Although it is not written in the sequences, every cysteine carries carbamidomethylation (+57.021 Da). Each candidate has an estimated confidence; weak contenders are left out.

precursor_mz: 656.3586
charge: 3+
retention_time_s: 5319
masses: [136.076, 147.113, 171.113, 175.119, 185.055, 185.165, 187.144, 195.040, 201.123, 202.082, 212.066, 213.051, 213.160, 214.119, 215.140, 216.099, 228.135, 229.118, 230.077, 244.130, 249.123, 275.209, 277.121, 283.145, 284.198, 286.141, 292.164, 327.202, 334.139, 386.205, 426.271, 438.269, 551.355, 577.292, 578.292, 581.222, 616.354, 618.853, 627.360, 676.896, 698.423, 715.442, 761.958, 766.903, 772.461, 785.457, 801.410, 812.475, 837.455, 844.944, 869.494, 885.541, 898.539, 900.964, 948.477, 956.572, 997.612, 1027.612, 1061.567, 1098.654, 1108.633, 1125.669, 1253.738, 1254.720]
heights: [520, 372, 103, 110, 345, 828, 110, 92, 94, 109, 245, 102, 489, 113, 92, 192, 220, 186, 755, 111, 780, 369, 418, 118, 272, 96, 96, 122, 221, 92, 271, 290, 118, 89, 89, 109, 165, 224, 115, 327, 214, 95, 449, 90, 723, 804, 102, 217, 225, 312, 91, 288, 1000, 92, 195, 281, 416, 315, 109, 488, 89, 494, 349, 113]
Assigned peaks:
* 147.113 = y1
* 275.209 = y2
* 438.269 = y3
* 551.355 = y4
* 698.423 = y5
* 785.457 = y6
* 898.539 = y7
* 997.612 = y8
* 1125.669 = y9
* 1253.738 = y10
* 627.360 = y10^2
* 676.896 = y11^2
* 761.958 = y13^2
* 812.475 = y14^2
* 869.494 = y15^2
* 230.077 = b2
* 1108.633 = y9-NH3
* 618.853 = y10-NH3^2
* 212.066 = b2-H2O
* 213.051 = b2-NH3
* 202.082 = a2
* 171.113 = internal GL
* 185.165 = internal LV-CO
* 201.123 = internal LS
* 213.160 = internal LV
* 216.099 = internal NT
* 228.135 = internal VQ
* 292.164 = internal YK
* 386.205 = internal NTGL
* 136.076 = imm(Y)
Sequence: DNNTGLVQQVLSFLYKK, 99%
Modified residues: none | Elemental formula: C89H143N23O27 | Theoretical neutral mass: 1966.0524 Da | Matched intensity: 57% | Bonds covered: 14 of 16 | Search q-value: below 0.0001 | Protein match: COP9 signalosome complex subunit 3 (100121410, A0A7M7GA42) | Neutral mass: 1966.054 Da | Order taken from the database: D1-N2, G5-L6

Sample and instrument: Species of origin: Nasonia vitripennis. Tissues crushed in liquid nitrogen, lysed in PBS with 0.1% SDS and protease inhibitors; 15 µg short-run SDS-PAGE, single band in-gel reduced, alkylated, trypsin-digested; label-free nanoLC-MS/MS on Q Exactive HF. Protease: trypsin. The instrument used was Q Exactive HF.